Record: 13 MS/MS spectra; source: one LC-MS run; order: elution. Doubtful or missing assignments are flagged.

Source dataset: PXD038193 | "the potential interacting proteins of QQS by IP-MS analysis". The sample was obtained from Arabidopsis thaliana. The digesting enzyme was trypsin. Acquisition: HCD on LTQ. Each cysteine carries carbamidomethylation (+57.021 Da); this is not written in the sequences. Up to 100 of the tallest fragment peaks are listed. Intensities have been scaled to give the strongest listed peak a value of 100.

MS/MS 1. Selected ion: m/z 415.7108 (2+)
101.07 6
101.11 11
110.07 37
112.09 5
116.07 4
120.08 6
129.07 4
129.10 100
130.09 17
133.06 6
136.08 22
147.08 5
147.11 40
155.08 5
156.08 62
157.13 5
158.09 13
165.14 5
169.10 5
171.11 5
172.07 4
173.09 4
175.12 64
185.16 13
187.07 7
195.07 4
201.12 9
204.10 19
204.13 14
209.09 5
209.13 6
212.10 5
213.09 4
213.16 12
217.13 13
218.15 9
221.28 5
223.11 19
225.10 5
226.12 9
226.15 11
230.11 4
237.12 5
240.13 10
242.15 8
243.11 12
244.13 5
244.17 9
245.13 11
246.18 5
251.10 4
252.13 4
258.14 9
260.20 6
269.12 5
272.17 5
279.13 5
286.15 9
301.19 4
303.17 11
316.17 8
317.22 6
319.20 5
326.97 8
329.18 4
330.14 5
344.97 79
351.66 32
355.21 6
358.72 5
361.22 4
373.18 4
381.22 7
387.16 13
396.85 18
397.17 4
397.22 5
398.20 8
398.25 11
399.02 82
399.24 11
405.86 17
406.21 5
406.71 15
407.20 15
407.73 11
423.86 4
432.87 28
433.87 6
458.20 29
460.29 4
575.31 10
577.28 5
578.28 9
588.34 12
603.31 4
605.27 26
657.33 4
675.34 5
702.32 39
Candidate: QPFSSHK, probability 35%
Ions assigned: 147.11 [y1] | 226.12 [b2] | 373.18 [b3] | 129.10 [y1-18] | 130.09 [y1-17] | 209.09 [b2-17] | 101.07 [a1] | 406.71 [precursor-18(2+)] | 407.20 [precursor-17(2+)] | 101.11 [immonium K] | 110.07 [immonium H] | 120.08 [immonium F]

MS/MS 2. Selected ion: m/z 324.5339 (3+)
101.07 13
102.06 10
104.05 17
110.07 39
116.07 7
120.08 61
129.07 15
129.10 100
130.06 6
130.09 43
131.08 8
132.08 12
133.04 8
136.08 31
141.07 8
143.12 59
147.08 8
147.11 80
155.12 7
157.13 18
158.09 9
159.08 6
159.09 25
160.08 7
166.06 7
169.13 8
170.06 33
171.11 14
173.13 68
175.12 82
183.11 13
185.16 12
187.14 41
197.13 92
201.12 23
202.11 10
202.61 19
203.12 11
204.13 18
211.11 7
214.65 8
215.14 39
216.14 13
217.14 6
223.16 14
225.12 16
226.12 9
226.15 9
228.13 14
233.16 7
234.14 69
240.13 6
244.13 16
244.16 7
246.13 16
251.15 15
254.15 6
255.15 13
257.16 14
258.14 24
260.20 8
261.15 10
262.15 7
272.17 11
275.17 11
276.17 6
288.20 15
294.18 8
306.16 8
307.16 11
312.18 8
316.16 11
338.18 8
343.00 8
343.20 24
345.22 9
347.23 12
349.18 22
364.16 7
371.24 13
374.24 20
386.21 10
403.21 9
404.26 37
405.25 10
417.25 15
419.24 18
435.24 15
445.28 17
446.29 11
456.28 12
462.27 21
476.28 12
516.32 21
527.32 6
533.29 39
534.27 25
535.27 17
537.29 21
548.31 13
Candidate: KDVIAAVQK, probability 99%
Ions assigned: 147.11 [y1] | 275.17 [y2] | 374.24 [y3] | 445.28 [y4] | 516.32 [y5] | 244.13 [b2] | 343.20 [b3] | 456.28 [b4] | 527.32 [b5] | 129.10 [y1-18] | 130.09 [y1-17] | 257.16 [y2-18] | 258.14 [y2-17] | 226.12 [b2-18] | 216.14 [a2] | 101.07 [immonium Q]

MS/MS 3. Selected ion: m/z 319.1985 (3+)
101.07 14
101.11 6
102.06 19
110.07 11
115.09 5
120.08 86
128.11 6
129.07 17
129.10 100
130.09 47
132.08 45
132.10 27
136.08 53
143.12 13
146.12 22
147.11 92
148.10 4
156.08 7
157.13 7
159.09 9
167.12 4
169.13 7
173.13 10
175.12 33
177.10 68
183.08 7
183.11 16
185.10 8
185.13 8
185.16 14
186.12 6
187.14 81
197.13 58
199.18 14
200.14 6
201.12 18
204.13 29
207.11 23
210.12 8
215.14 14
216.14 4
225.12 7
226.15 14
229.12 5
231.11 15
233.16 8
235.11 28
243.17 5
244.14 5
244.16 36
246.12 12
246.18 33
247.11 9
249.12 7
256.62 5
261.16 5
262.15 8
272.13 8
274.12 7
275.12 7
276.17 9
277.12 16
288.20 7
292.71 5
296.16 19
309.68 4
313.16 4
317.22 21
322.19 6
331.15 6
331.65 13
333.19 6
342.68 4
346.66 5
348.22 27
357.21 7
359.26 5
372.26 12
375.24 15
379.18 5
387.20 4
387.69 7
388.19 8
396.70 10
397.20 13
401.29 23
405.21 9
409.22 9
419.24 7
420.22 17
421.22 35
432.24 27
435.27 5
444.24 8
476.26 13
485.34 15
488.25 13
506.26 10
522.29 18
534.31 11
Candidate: EIEVLKPK, probability 98%
Ions assigned: 147.11 [y1] | 244.16 [y2] | 372.26 [y3] | 485.34 [y4] | 243.17 [y4(2+)] | 292.71 [y5(2+)] | 129.10 [y1-18] | 130.09 [y1-17] | 226.15 [y2-18] | 348.22 [y6-18(2+)] | 225.12 [b2-18] | 102.06 [a1] | 215.14 [a2] | 101.11 [immonium K]

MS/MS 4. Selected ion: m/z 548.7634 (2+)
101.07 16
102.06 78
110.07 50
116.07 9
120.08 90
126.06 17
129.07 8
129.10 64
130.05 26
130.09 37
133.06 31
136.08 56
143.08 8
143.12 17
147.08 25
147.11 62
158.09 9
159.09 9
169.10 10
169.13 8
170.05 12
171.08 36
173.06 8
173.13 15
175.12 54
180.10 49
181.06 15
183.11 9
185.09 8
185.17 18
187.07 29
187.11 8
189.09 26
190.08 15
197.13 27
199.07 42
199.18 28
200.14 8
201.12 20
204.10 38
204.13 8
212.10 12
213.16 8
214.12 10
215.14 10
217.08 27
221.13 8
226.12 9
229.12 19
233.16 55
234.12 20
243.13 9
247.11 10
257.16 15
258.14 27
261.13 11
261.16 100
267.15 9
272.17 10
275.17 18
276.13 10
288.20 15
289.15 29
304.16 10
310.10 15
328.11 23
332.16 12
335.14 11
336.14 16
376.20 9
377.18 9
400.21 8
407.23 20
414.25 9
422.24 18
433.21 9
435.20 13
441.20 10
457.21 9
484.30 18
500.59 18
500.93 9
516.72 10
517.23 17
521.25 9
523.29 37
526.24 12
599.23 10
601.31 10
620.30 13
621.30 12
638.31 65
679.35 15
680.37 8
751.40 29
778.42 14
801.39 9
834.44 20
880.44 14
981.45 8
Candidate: ESELDTFQK, probability 99%
Ions assigned: 147.11 [y1] | 275.17 [y2] | 422.24 [y3] | 523.29 [y4] | 638.31 [y5] | 751.40 [y6] | 376.20 [y6(2+)] | 880.44 [y7] | 217.08 [b2] | 129.10 [y1-18] | 130.09 [y1-17] | 257.16 [y2-18] | 258.14 [y2-17] | 620.30 [y5-18] | 621.30 [y5-17] | 199.07 [b2-18] | 328.11 [b3-18] | 441.20 [b4-18] | 102.06 [a1] | 189.09 [a2] | 377.18 [internal TFQ] | 101.07 [immonium Q] | 120.08 [immonium F]

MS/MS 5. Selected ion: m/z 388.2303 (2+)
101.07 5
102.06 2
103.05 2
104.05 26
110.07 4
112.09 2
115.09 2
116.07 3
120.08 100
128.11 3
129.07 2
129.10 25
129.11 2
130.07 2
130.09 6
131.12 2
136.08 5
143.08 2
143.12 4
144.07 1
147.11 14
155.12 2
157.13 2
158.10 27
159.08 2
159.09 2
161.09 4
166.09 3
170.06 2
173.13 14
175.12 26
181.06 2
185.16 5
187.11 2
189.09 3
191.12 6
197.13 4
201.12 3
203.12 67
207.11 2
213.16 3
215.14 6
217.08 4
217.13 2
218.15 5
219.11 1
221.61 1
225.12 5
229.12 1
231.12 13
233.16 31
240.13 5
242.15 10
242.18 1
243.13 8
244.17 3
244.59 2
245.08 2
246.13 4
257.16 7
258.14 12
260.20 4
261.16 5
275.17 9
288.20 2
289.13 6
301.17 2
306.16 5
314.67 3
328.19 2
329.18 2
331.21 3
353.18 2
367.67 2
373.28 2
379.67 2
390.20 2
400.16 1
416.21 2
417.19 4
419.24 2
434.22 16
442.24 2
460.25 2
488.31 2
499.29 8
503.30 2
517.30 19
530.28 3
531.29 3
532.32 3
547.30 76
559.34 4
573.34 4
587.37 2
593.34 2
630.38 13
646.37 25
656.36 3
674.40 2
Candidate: TSVDLLK, probability 90%
Ions assigned: 147.11 [y1] | 260.20 [y2] | 373.28 [y3] | 488.31 [y4] | 587.37 [y5] | 674.40 [y6] | 189.09 [b2] | 129.10 [y1-18] | 130.09 [y1-17] | 161.09 [a2]

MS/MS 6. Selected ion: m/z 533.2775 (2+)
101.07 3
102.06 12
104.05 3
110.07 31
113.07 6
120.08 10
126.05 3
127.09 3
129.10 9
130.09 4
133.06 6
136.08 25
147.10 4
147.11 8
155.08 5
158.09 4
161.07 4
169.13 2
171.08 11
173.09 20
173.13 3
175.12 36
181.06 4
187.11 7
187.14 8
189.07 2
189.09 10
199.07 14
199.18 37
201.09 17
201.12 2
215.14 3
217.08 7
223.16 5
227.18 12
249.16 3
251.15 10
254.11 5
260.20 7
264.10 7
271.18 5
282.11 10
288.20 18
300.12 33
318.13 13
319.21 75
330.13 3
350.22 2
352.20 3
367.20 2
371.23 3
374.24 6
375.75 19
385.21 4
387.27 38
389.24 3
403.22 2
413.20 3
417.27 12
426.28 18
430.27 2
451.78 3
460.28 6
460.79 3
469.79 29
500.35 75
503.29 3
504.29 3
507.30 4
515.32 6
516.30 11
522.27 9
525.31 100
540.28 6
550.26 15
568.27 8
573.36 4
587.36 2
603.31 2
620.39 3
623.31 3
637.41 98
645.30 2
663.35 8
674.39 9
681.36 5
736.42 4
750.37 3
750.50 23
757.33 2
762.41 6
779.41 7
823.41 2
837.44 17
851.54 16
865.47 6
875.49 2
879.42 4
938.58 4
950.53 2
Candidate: AEEYLAELK, probability 90%
Ions assigned: 147.11 [y1] | 260.20 [y2] | 389.24 [y3] | 460.28 [y4] | 573.36 [y5] | 736.42 [y6] | 865.47 [y7] | 201.09 [b2] | 330.13 [b3] | 129.10 [y1-18] | 130.09 [y1-17] | 371.23 [y3-18] | 173.09 [a2] | 102.06 [immonium E] | 136.08 [immonium Y]
Likely interfering peptide: LLYSNVNLK, 2+, precursor 532.31. Ions: 227.18 [b2] | 374.24 [y3] | 674.39 [y6] | 837.44 [y7] | 950.53 [y8]

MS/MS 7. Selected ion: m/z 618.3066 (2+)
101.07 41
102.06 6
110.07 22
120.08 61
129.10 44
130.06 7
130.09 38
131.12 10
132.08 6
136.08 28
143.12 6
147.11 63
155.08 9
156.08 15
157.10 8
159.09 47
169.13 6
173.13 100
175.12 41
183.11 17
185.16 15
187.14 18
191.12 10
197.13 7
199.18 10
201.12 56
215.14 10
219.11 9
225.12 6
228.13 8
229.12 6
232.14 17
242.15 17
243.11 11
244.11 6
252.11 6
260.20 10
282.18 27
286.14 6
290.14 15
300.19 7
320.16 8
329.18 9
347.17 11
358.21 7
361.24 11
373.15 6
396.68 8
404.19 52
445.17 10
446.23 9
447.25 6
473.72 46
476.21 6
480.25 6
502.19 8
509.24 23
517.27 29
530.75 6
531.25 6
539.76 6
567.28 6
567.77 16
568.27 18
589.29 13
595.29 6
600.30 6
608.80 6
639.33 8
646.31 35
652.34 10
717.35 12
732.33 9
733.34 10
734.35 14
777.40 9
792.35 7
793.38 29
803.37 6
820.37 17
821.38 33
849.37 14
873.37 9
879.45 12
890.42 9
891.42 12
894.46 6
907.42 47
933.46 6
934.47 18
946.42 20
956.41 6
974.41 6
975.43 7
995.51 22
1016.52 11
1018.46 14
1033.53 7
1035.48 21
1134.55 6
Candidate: SLQNFEIGGDR, probability 99%
Ions assigned: 175.12 [y1] | 290.14 [y2] | 347.17 [y3] | 404.19 [y4] | 517.27 [y5] | 646.31 [y6] | 793.38 [y7] | 907.42 [y8] | 1035.48 [y9] | 201.12 [b2] | 329.18 [b3] | 1018.46 [y9-17] | 509.24 [y9-18(2+)] | 183.11 [b2-18] | 173.13 [a2] | 228.13 [internal IGG] | 101.07 [immonium Q] | 102.06 [immonium E] | 120.08 [immonium F]
Likely interfering peptide: VTVISGLTGDDR, 2+, precursor 616.83. Ions: 300.19 [b3] | 733.34 [y7] | 820.37 [y8] | 933.46 [y9]

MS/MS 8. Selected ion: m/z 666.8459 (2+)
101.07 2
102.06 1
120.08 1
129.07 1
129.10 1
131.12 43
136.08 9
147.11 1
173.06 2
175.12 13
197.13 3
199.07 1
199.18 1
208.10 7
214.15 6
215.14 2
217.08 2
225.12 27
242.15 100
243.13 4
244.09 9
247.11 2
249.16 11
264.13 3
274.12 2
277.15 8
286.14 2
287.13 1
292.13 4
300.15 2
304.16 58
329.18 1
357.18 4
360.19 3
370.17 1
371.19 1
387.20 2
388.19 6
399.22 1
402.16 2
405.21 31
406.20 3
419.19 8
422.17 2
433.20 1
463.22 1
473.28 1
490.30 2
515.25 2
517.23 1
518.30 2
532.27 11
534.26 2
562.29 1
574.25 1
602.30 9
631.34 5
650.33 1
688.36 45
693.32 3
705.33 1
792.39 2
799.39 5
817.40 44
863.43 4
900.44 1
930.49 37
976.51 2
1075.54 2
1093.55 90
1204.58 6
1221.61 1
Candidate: DGALLAVGTLCDK, probability 90%
Ions assigned: 147.11 [y1] | 422.17 [y3] | 693.32 [y6] | 792.39 [y7] | 863.43 [y8] | 976.51 [y9] | 173.06 [b2] | 244.09 [b3] | 357.18 [b4] | 129.10 [y1-18] | 388.19 [y7-17(2+)] | 329.18 [a4]

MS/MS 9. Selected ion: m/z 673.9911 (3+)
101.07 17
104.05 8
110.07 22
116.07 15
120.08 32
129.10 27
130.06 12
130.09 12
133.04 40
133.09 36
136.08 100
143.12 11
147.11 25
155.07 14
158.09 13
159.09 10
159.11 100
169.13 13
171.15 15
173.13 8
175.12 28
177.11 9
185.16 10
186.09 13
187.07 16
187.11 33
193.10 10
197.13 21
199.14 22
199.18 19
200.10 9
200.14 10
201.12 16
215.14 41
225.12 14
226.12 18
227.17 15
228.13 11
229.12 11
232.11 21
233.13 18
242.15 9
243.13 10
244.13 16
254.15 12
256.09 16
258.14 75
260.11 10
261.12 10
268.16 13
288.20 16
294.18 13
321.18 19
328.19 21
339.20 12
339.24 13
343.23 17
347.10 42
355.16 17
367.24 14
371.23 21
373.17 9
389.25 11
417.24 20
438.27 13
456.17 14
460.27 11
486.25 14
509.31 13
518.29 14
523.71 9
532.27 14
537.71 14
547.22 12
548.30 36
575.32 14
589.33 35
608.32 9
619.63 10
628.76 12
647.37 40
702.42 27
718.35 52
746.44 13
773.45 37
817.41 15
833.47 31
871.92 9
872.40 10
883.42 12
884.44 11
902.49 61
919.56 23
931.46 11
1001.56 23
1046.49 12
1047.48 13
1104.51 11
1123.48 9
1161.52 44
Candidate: YPQWSHDCISVVGGISSK, probability 90%
Ions assigned: 147.11 [y1] | 321.18 [y3] | 548.30 [y6] | 647.37 [y7] | 746.44 [y8] | 833.47 [y9] | 417.24 [y9(2+)] | 619.63 [y17(3+)] | 261.12 [b2] | 537.71 [b8(2+)] | 129.10 [y1-18] | 130.09 [y1-17] | 871.92 [y16-17(2+)] | 628.76 [b10-18(2+)] | 233.13 [a2] | 101.07 [immonium Q] | 110.07 [immonium H] | 133.04 [immonium C(cam)] | 136.08 [immonium Y] | 159.09 [immonium W]

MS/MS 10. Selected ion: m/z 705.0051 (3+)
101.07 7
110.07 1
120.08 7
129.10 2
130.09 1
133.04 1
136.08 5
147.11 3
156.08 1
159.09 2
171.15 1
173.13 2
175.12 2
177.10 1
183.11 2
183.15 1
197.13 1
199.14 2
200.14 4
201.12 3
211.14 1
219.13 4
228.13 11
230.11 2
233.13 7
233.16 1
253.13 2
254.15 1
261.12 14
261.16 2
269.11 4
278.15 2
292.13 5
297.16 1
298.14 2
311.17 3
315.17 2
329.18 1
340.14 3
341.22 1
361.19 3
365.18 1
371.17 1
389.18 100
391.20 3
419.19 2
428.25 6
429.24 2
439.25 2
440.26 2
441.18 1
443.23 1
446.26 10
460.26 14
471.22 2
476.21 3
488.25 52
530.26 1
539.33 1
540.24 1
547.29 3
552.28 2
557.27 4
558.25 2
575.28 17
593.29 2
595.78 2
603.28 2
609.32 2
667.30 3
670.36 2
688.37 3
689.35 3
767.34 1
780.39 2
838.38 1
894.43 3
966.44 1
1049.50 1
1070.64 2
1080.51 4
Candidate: SGTGATQQIVGFGAACELAM[+15.9949]K, probability 90%
Ions assigned: 147.11 [y1] | 365.18 [y3] | 767.34 [y6] | 838.38 [y7] | 966.44 [y9] | 129.10 [y1-18] | 130.09 [y1-17] | 460.26 [y4-18] | 101.07 [immonium Q] | 120.08 [immonium F] | 133.04 [immonium C(cam)]
Likely interfering peptide: VTQWNLDFTER, 2+, precursor 704.84. Ions: 175.12 [y1] | 201.12 [b2] | 329.18 [b3] | 552.28 [y4] | 667.30 [y5] | 780.39 [y6] | 894.43 [y7] | 1080.51 [y8]

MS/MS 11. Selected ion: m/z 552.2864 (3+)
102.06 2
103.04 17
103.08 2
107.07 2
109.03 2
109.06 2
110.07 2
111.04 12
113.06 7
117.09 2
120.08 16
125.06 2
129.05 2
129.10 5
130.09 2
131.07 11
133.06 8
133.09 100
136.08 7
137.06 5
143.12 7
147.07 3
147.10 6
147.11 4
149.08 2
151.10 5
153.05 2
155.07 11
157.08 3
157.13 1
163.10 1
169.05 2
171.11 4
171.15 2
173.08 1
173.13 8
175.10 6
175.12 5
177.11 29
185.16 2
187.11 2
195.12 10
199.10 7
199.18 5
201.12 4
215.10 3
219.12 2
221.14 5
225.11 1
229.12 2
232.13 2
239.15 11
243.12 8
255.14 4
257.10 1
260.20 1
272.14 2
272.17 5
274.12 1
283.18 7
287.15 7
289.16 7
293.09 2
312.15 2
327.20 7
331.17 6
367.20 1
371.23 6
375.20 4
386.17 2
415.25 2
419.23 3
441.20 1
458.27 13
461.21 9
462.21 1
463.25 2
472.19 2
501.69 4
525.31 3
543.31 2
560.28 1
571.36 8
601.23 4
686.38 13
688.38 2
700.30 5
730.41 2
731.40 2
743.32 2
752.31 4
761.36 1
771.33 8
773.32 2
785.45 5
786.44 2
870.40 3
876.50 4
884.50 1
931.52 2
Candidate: CPDVEVAVVDISVPR, probability 90%
Ions assigned: 175.12 [y1] | 272.17 [y2] | 458.27 [y4] | 571.36 [y5] | 686.38 [y6] | 785.45 [y7] | 472.19 [b4] | 601.23 [b5] | 700.30 [b6] | 771.33 [b7] | 870.40 [b8] | 255.14 [y2-17] | 102.06 [immonium E]

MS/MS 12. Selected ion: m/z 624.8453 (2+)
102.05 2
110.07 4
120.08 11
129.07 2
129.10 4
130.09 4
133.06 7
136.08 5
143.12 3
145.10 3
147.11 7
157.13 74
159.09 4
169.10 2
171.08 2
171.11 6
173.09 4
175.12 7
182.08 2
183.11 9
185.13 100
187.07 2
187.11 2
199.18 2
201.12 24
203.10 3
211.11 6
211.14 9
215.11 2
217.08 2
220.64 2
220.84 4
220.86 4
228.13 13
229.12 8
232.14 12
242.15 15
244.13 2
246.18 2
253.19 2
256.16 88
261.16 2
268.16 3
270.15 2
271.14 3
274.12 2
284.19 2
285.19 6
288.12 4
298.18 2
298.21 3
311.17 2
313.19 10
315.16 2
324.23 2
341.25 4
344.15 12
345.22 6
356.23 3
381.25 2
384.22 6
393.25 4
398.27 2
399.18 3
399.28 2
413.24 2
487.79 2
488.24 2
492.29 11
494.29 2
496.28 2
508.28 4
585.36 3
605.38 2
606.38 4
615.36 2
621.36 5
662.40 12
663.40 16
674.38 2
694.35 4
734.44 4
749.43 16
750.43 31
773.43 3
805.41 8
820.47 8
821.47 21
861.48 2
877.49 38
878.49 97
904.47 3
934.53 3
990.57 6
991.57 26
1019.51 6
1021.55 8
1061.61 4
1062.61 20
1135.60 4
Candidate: LNSEAIIDFVK, probability 90%
Ions assigned: 147.11 [y1] | 246.18 [y2] | 393.25 [y3] | 508.28 [y4] | 621.36 [y5] | 734.44 [y6] | 934.53 [y8] | 1021.55 [y9] | 1135.60 [y10] | 228.13 [b2] | 315.16 [b3] | 129.10 [y1-18] | 130.09 [y1-17] | 211.11 [b2-17] | 102.05 [immonium E] | 120.08 [immonium F]

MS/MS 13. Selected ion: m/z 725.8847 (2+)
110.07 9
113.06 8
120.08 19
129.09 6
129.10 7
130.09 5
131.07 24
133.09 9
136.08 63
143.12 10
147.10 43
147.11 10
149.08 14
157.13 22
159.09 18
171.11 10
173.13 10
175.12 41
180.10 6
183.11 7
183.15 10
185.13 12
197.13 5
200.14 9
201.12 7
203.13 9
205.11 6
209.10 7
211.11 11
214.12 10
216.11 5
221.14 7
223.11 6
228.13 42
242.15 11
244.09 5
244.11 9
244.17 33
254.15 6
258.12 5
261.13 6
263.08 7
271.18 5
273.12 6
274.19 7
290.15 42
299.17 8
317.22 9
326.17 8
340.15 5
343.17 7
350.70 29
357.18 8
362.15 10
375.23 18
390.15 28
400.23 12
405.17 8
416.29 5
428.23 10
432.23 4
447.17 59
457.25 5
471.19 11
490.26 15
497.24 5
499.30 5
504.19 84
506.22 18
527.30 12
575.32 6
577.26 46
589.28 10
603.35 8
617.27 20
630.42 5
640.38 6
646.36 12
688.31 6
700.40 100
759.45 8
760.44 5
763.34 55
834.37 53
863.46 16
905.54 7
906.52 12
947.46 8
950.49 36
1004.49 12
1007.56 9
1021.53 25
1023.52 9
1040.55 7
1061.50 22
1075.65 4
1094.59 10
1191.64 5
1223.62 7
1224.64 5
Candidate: LNESTFIASLMPK, probability 45% or LNESTFLASLMPK, probability 45%
Ions assigned for the leading candidate: 147.11 [y1] | 244.17 [y2] | 575.32 [y5] | 646.36 [y6] | 759.45 [y7] | 906.52 [y8] | 1007.56 [y9] | 1094.59 [y10] | 1223.62 [y11] | 228.13 [b2] | 357.18 [b3] | 129.10 [y1-18] | 130.09 [y1-17] | 211.11 [b2-17] | 340.15 [b3-17] | 200.14 [a2] | 120.08 [immonium F]